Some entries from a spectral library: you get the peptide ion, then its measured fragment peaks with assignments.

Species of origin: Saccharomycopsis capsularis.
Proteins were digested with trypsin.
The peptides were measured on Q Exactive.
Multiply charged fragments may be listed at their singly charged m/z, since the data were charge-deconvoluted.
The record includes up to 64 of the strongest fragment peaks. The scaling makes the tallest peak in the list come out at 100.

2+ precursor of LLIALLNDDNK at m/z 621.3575
104.054 4
110.072 9
120.081 72
123.117 14
129.102 29 [y1-H2O]
130.065 4
130.086 6 [y1-NH3]
133.065 43
136.076 17
147.113 20 [y1]
157.133 14
159.092 7
165.048 12
173.128 7
175.119 17
183.113 3
183.150 4
185.129 23
185.165 8
191.118 9
199.180 100 [a2]
201.122 4
202.082 5
202.108 15
213.159 4
216.098 6
216.122 7
219.112 6
226.118 7
227.175 84 [b2]
228.136 4
230.077 3
233.165 14
243.109 3
244.130 4 [y2-NH3]
261.155 16 [y2]
294.182 5
297.133 4
298.212 29 [LIA internal]
307.113 4
307.152 9
337.123 6
340.259 16 [b3]
341.144 4
345.102 4 [NDD internal]
359.226 4
376.183 5 [y3]
383.301 5 [a4]
405.223 27
406.226 65
411.297 12 [b4]
479.211 3
491.204 10 [y4]
524.266 7
605.251 17 [y5]
637.349 14
667.227 30
716.380 3
718.331 30 [y6]
736.412 5
831.415 24 [y7]
902.451 25 [y8]
1015.530 24 [y9]
1024.501 5
Reliability: secure, 99%